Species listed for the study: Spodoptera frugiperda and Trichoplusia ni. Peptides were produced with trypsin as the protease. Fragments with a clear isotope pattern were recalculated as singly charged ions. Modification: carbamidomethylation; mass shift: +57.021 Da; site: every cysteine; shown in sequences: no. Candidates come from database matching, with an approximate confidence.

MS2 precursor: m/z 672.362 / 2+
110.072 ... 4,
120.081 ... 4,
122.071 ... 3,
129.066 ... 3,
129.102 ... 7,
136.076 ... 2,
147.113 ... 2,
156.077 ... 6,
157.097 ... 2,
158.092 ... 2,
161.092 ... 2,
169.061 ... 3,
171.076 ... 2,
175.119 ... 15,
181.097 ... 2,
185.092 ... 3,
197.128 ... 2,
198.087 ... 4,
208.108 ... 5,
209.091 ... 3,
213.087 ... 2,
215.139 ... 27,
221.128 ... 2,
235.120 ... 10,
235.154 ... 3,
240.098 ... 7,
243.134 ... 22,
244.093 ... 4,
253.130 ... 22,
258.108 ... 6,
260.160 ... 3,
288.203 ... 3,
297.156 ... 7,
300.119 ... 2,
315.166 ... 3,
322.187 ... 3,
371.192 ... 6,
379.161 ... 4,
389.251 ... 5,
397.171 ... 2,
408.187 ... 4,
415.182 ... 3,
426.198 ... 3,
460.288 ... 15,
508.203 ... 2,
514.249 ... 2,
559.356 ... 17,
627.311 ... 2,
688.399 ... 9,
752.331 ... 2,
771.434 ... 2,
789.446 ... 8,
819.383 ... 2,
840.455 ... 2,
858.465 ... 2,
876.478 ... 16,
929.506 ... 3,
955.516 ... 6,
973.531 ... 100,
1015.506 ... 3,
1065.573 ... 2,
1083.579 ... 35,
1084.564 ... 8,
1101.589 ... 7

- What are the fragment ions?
  y1+ +R 175.119, y2+ +L 288.203, y3+ +T 389.251, y4+ +A 460.288, y5+ +V 559.356, y6+ +E 688.399, y7+ +T 789.446, y8+ +S 876.478, y9+ +P 973.531, y10+ +Q 1101.589, b2+ +LE 243.134, b3+ +Q 371.192, y1-NH3+ 158.092, y7-H2O+ 771.434, y8-H2O+ 858.465, y9-H2O+ 955.516, y10-H2O+ 1083.579, y10-NH3+ 1084.564, a2+ 215.139, internal-PS-CO 157.097, internal-PS 185.092, internal-EQ-H2O 240.098, internal-EQ 258.108, internal-PSTE 415.182, internal-PSTEV 514.249

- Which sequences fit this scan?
  LEQPSTEVATLR (secure, 99%)